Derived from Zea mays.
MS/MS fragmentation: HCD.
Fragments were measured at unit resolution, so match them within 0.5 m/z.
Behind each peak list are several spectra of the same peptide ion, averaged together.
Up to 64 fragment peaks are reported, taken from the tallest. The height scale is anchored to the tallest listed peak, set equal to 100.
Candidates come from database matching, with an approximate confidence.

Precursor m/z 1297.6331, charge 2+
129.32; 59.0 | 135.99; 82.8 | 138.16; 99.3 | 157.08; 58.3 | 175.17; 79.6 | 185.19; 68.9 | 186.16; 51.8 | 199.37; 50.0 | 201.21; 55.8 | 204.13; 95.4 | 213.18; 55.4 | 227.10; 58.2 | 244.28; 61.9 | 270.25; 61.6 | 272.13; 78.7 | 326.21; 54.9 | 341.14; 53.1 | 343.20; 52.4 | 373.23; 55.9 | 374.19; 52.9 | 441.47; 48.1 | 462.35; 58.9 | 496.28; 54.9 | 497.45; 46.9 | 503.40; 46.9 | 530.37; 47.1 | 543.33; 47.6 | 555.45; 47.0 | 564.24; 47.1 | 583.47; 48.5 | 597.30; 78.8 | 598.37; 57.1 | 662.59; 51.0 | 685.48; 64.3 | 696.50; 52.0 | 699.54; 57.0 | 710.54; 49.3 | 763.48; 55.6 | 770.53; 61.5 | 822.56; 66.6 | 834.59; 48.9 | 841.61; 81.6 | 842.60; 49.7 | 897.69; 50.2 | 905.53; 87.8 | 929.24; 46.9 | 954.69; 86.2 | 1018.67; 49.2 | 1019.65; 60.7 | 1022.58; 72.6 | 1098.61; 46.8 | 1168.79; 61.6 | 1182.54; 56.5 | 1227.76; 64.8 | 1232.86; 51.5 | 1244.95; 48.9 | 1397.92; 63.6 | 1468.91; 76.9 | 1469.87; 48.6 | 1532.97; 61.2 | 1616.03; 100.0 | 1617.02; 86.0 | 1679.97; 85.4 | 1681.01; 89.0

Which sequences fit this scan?
LAENDTATVFANDTILAALM(ox)C(cam)APR, high

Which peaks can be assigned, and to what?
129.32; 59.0 [?] | 135.99; 82.8 [?] | 138.16; 99.3 [?] | 157.08; 58.3 [a2 or y1-H2O] | 175.17; 79.6 [y1] | 185.19; 68.9 [b2] | 186.16; 51.8 [?] | 199.37; 50.0 [?] | 201.21; 55.8 [?] | 204.13; 95.4 [?] | 213.18; 55.4 [?] | 227.10; 58.2 [?] | 244.28; 61.9 [?] | 270.25; 61.6 [?] | 272.13; 78.7 [y2] | 326.21; 54.9 [?] | 341.14; 53.1 [?] | 343.20; 52.4 [y3] | 373.23; 55.9 [?] | 374.19; 52.9 [?] | 441.47; 48.1 [?] | 462.35; 58.9 [?] | 496.28; 54.9 [?] | 497.45; 46.9 [?] | 503.40; 46.9 [y4] | 530.37; 47.1 [?] | 543.33; 47.6 [b5] | 555.45; 47.0 [?] | 564.24; 47.1 [?] | 583.47; 48.5 [?] | 597.30; 78.8 [?] | 598.37; 57.1 [?] | 662.59; 51.0 [?] | 685.48; 64.3 [?] | 696.50; 52.0 [?] | 699.54; 57.0 [?] | 710.54; 49.3 [?] | 763.48; 55.6 [y6] | 770.53; 61.5 [?] | 822.56; 66.6 [?] | 834.59; 48.9 [y7] | 841.61; 81.6 [?] | 842.60; 49.7 [?] | 897.69; 50.2 [?] | 905.53; 87.8 [y8] | 929.24; 46.9 [?] | 954.69; 86.2 [?] | 1018.67; 49.2 [y9] | 1019.65; 60.7 [?] | 1022.58; 72.6 [?] | 1098.61; 46.8 [?] | 1168.79; 61.6 [?] | 1182.54; 56.5 [?] | 1227.76; 64.8 [?] | 1232.86; 51.5 [y11] | 1244.95; 48.9 [?] | 1397.92; 63.6 [?] | 1468.91; 76.9 [?] | 1469.87; 48.6 [?] | 1532.97; 61.2 [y14] | 1616.03; 100.0 [?] | 1617.02; 86.0 [?] | 1679.97; 85.4 [y15] | 1681.01; 89.0 [y15 M+1]

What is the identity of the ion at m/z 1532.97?
The peak at m/z 1532.97 belongs to y14, i.e. the last 14 residues (ANDTILAALMCAPR), charge 1+.

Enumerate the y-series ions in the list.
y1, y2, y3, y4, y6, y7, y8, y9, y11, y14 and y15.

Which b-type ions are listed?
b2 and b5.